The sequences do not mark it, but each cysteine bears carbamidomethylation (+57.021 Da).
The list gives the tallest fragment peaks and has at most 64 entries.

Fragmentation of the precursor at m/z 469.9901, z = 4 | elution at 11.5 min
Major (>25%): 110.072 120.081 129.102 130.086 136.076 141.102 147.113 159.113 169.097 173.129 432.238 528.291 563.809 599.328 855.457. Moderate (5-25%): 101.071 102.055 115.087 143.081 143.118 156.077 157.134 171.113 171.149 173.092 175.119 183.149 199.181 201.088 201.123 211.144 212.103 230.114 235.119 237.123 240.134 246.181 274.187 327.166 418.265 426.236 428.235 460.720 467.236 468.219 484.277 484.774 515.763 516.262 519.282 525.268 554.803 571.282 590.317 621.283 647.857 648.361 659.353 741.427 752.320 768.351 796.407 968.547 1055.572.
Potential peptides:
- TYGQGVLQPHHDLQQR [very likely]
Calculated mass: 1875.9340 Da
Mass error: -1.4 ppm
Intensity explained: 16%
Backbone bonds with an ion: 5 of 15
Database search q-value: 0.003
Source protein: cAMP-dependent protein kinase type 2 (TPK2, P06245)
Residues: 22-37
Organism: Saccharomyces cerevisiae
Precursor neutral mass: 1875.931 Da
Order taken from the database: T1-Q8, D12-Q15
Assigned peaks:
imm(Q): 101.07
imm(H): 110.07
imm(Y): 136.08
y1: 175.12
a2: 237.12
y7++: 467.24
y8++: 515.76
y8++ isotope: 516.26
y9-NH3++: 571.28
y5: 659.35
y6: 796.41

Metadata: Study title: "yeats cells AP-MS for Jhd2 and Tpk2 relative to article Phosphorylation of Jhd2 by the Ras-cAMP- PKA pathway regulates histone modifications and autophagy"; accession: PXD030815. The material is from Saccharomyces cerevisiae. Protein digestion was performed with trypsin. Instrument: Q Exactive HF; fragmentation: HCD.